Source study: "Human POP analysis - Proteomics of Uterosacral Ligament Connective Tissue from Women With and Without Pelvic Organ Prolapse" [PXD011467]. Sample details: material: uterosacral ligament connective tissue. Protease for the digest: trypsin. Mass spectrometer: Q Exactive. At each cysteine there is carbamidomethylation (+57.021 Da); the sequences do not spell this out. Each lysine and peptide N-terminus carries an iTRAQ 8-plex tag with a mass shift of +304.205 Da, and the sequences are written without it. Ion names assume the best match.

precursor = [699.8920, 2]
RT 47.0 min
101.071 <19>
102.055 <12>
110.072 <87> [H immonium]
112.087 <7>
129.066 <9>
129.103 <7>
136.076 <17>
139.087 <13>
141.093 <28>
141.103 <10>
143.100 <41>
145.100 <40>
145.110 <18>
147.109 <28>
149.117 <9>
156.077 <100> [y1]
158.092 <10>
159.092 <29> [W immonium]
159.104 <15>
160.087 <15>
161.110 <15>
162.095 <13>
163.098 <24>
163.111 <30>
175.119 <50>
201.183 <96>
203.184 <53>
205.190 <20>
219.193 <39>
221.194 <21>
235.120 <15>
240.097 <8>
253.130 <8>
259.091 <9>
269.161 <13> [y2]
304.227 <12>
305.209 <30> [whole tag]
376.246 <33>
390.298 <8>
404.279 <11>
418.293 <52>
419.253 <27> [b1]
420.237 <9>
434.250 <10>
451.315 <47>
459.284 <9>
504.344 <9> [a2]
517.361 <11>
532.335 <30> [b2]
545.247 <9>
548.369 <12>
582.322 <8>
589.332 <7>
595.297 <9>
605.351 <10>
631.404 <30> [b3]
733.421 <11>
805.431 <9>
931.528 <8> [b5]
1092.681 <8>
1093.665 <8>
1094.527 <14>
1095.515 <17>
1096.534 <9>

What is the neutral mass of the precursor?
In daltons, 1397.769, from (m/z − 1.00728) × 2.

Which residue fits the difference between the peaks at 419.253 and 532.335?
The match is leucine or isoleucine (L/I): gap 113.082, residue mass 113.084.

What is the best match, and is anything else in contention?
* NLVWNAGALH | 99%

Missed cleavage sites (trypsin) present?
No missed sites.

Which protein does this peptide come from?
Collagen alpha-1(VI) chain (COL6A1, P12109), residues 83 to 92.